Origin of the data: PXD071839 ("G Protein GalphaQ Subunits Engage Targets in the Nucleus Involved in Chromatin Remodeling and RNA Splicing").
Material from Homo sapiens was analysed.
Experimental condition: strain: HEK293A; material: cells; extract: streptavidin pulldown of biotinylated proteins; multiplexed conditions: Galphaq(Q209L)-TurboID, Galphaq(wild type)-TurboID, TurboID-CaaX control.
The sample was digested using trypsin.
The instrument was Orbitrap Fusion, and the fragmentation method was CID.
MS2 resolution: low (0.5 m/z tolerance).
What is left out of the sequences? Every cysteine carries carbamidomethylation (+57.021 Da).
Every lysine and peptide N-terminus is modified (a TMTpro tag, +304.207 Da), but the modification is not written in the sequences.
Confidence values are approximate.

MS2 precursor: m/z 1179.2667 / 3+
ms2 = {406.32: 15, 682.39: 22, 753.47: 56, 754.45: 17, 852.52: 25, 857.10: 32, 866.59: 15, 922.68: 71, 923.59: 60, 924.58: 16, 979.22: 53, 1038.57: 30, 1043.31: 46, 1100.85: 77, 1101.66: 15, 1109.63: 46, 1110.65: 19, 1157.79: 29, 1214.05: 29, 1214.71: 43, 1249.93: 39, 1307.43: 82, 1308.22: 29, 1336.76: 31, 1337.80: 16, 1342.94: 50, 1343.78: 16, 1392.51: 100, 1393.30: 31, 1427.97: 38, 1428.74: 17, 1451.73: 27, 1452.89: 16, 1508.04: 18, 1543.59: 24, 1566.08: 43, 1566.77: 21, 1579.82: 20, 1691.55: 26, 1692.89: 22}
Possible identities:
1) TPGAVNACHLSCSALLQDNIADAVACAK - 99%
Modified residues: only the fixed ones
Elemental formula: C136[13C]14H249N39[15N]4O48S3
Intensity explained: 85%
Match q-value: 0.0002
Species: Homo sapiens
Peak annotations: 406.32 (b(1)) | 682.39 (y(3)) | 753.47 (y(4)) | 754.45 (y(4) isotope) | 852.52 (y(5)) | 857.10 (b(14)-H2O++) | 922.68 (b(15)++) | 923.59 (y(6)) | 924.58 (y(6) isotope) | 979.22 (b(16)++) | 1038.57 (y(7)) | 1043.31 (b(17)++) | 1100.85 (b(18)++) | 1109.63 (y(8)) | 1110.65 (y(8) isotope) | 1157.79 (b(19)++) | 1214.05 (b(20)++) | 1249.93 (b(21)++) | 1307.43 (b(22)++) | 1336.76 (y(10)) | 1337.80 (y(10) isotope) | 1342.94 (b(23)++) | 1392.51 (b(24)++) | 1427.97 (b(25)++) | 1451.73 (y(11)) | 1452.89 (y(11) isotope) | 1508.04 (b(26)++) | 1543.59 (b(27)++) | 1566.08 (y(27)++) | 1579.82 (y(12)) | 1692.89 (y(13))